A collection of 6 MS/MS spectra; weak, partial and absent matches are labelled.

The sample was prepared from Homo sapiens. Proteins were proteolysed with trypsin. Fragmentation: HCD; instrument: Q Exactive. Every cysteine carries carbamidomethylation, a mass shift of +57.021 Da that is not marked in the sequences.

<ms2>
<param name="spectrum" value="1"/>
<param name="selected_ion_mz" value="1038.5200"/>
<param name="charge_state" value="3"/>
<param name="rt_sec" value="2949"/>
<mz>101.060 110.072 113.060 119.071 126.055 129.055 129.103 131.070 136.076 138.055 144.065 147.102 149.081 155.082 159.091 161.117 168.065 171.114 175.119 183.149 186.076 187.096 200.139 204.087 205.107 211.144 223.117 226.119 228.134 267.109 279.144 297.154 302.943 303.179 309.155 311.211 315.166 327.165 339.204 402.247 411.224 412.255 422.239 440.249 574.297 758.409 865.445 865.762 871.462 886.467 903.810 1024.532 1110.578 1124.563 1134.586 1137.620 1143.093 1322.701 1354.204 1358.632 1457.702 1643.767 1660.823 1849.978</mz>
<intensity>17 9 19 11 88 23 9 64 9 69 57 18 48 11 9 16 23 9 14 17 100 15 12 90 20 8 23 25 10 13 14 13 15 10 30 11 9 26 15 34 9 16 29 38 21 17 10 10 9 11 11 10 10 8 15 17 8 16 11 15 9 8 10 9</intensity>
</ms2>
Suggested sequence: LPGATPGLTTVEIVTM(ox)SHQALGDVAGR and O-linked sugar of composition HexNAc2 (+406.159 Da), position not fixed by the fragments [very likely, 90%]
Neutral mass: 3112.538 Da
Peak identities: 110.072 is immonium H, 138.055 is ox HexNAc fragment, 144.065 is ox HexNAc fragment, 155.082 is PG internal, 168.065 is ox HexNAc-2H2O, 171.114 is GL internal, 175.119 is y1+, 183.149 is a2+, 186.076 is ox HexNAc-H2O, 204.087 is ox HexNAc, 211.144 is b2+, 226.119 is PGA internal, 228.134 is VAG internal, 303.179 is y3+, 327.165 is PGAT internal, 339.204 is b4+, 402.247 is y4+, 412.255 is a5+, 422.239 is b5-H2O+, 440.249 is b5+, 574.297 is y6+, 758.409 is y8+, 865.445 is y26+++, 886.467 is y9+, 1110.578 is y11+, 1134.586 is y22++, 1137.620 is b12+, 1354.204 is Y0++, 1358.632 is y13+, 1457.702 is y14+

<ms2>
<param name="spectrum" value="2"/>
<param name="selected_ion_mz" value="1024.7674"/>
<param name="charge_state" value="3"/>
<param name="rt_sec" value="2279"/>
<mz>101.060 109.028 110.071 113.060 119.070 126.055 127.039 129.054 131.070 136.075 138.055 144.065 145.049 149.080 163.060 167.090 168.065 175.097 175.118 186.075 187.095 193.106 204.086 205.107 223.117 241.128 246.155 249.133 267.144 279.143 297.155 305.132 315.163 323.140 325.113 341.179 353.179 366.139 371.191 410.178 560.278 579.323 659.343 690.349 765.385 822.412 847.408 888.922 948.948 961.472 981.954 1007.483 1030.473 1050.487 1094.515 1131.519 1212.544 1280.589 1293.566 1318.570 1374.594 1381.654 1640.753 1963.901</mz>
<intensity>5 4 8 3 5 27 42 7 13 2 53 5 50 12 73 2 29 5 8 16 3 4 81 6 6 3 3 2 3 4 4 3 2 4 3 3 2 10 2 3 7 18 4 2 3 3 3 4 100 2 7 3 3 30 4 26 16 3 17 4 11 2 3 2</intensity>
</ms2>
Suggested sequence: AN(HexNAc2Hex6)ESRLEEADQLYR [very likely, 90%]
Modifications: an N-glycan of composition HexNAc2Hex6 on N2 | Bonds covered: 4 of 13 | Protein match: Protein O-mannosyl-transferase TMTC3 (TMTC3, Q6ZXV5) | Protein's organism: Homo sapiens | Neutral mass: 3071.280 Da
Peak identities: 136.075 is immonium Y, 138.055 is ox HexNAc fragment, 144.065 is ox HexNAc fragment, 168.065 is ox HexNAc-2H2O, 175.118 is y1+, 186.075 is ox HexNAc-H2O, 204.086 is ox HexNAc, 366.139 is ox HexHexNAc, 560.278 is y9-NH3++, 579.323 is y4+, 690.349 is y11++, 765.385 is y6+, 847.408 is Y0++, 948.948 is Y1++, 1050.487 is Y2++, 1131.519 is Y3++, 1212.544 is Y4++, 1293.566 is Y5++

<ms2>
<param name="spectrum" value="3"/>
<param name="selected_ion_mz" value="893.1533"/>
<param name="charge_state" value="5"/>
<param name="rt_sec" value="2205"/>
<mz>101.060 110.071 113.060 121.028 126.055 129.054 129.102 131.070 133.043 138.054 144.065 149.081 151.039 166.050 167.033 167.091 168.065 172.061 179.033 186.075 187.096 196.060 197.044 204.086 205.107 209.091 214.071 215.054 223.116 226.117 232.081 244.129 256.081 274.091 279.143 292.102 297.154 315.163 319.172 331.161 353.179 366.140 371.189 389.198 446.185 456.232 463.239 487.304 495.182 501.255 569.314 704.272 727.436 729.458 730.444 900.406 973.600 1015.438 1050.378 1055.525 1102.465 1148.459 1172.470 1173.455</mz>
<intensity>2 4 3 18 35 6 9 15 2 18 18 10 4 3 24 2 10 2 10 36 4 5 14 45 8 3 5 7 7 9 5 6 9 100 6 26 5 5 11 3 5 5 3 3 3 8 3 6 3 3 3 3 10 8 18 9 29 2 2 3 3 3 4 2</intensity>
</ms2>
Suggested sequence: no reliable match
Neutral mass: 4460.730 Da

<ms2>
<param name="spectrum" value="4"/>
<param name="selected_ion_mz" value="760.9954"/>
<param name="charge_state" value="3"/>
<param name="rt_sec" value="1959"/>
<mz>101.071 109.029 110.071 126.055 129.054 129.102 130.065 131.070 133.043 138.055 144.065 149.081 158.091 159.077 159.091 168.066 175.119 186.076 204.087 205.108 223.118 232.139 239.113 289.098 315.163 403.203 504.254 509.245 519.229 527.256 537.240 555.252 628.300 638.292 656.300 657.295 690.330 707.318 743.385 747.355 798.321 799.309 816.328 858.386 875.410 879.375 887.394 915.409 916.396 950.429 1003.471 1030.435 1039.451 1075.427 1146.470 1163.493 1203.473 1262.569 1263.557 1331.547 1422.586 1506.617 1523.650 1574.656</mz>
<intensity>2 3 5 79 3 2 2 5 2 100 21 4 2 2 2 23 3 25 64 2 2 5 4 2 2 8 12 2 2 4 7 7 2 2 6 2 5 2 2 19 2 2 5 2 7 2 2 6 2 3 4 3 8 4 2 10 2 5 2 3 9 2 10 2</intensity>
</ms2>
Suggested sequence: TGTGTHTCVCQQGWTGNGR + O-linked sugar of composition HexNAc1 (+203.079 Da) (site open) [very likely, 90%]
Neutral mass: 2279.964 Da
Peak identities: 101.071 is immonium Q, 110.071 is immonium H, 133.043 is immonium C(cam), 138.055 is ox HexNAc fragment, 144.065 is ox HexNAc fragment, 158.091 is y1-NH3+, 159.077 is b2+, 159.091 is immonium W, 168.066 is ox HexNAc-2H2O, 175.119 is y1+, 186.076 is ox HexNAc-H2O, 204.087 is ox HexNAc, 232.139 is y2+, 239.113 is TH internal, 289.098 is CQ internal, 403.203 is y4+, 504.254 is y5+, 527.256 is a6+, 537.240 is b6-H2O+, 555.252 is b6+, 628.300 is a7+, 638.292 is b7-H2O+, 656.300 is b7+, 690.330 is y6+, 747.355 is y7+, 798.321 is b8-H2O+, 816.328 is b8+, 858.386 is y8-NH3+, 875.410 is y8+, 915.409 is b9+, 1003.471 is y9+, 1039.451 is Y0++, 1075.427 is b10+, 1146.470 is y10-NH3+, 1163.493 is y10+, 1203.473 is b11+, 1262.569 is y11+, 1331.547 is b12+, 1422.586 is y12+, 1506.617 is y13-NH3+, 1523.650 is y13+, 1574.656 is b14+

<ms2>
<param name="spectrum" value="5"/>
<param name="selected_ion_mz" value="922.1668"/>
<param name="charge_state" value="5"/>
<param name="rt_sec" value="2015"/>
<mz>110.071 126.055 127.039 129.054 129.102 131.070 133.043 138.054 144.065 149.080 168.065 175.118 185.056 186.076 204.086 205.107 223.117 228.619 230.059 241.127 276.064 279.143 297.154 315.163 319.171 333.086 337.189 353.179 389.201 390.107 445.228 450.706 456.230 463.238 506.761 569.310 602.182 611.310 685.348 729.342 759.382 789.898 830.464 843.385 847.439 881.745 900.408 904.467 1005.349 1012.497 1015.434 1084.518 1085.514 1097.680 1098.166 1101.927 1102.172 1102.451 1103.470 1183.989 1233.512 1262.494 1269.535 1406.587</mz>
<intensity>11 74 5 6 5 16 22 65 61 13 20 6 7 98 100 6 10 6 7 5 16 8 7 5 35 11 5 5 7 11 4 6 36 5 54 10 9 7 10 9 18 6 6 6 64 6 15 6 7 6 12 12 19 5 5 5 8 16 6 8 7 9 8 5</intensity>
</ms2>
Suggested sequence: unassigned
Neutral mass: 4605.798 Da

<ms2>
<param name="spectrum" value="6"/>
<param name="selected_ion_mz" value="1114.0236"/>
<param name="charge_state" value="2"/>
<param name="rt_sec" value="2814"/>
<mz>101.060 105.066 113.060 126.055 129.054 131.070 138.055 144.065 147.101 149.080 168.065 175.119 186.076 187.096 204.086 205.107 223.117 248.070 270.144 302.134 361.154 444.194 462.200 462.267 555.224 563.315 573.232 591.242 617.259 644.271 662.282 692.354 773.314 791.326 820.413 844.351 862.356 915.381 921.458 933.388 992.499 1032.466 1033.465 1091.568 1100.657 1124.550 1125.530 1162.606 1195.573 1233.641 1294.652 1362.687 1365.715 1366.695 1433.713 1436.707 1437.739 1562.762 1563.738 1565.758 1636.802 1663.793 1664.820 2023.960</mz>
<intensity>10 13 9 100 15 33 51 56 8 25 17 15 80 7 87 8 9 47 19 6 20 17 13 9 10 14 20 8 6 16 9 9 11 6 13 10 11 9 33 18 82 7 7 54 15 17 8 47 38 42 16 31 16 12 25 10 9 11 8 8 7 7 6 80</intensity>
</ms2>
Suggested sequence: SCLTEAEAAVATQETSTVR, carrying O-linked sugar of composition HexNAc1 (+203.079 Da) at an undetermined site [very likely, 90%]
Neutral mass: 2226.033 Da
Peak identities: 138.055 is ox HexNAc fragment, 144.065 is ox HexNAc fragment, 168.065 is ox HexNAc-2H2O, 175.119 is y1+, 186.076 is ox HexNAc-H2O, 204.086 is ox HexNAc, 248.070 is b2+, 302.134 is TEA internal, 361.154 is b3+, 444.194 is b4-H2O+, 462.200 is b4+, 462.267 is y4+, 563.315 is y5+, 573.232 is b5-H2O+, 591.242 is b5+, 644.271 is b6-H2O+, 662.282 is b6+, 692.354 is y6+, 773.314 is b7-H2O+, 791.326 is b7+, 820.413 is y7+, 844.351 is b8-H2O+, 862.356 is b8+, 915.381 is b9-H2O+, 921.458 is y8+, 933.388 is b9+, 992.499 is y9+, 1032.466 is b10+, 1033.465 is b10+ iso1, 1091.568 is y10+, 1162.606 is y11+, 1233.641 is y12+, 1362.687 is y13+, 1433.713 is y14+, 1562.762 is y15+, 1663.793 is y16+, 2023.960 is Y0+